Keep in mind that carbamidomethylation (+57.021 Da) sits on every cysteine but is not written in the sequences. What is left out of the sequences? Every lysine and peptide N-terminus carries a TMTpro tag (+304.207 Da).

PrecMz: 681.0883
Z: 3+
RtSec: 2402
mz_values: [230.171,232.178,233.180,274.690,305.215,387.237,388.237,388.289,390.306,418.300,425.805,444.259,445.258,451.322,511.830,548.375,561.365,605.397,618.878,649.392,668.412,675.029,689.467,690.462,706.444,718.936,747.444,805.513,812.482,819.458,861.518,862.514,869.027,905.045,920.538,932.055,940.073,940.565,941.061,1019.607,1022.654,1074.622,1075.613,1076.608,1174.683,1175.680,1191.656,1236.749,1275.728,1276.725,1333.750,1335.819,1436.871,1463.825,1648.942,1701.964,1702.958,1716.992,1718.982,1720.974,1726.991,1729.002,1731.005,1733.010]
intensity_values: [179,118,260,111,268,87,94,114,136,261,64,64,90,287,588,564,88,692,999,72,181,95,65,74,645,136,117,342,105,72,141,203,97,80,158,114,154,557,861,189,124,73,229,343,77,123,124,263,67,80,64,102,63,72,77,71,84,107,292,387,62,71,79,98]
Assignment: IKGDVDVTGPK
Posterior probability: 99%
Molecular formula: C73[13C]21H160N16[15N]6O26 | Theoretical neutral mass: 2040.2401 Da | Mass error: +1.5 ppm | Share of listed intensity explained: 52% | Bond coverage: 9 of 10 | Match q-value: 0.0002 | Taxon: Homo sapiens | Order not fixed by the main ion series: G3-D4
Fragment assignments: 451.322 y(1); 548.375 y(2); 274.690 y(2)^2+; 605.397 y(3); 706.444 y(4); 805.513 y(5); 920.538 y(6); 1019.607 y(7); 1191.656 y(9); 812.482 y(10)^2+; 418.300 b(1); 425.805 b(2)^2+; 1022.654 b(4); 511.830 b(4)^2+; 561.365 b(5)^2+; 1236.749 b(6); 618.878 b(6)^2+; 1335.819 b(7); 668.412 b(7)^2+; 1436.871 b(8); 718.936 b(8)^2+; 747.444 b(9)^2+; 390.306 a(1); 305.215 intact tag

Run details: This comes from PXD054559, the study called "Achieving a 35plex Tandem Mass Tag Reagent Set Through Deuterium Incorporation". The biological source of the sample is Homo sapiens. The sample: material: cells. Protease: trypsin. Ions fragmented via HCD.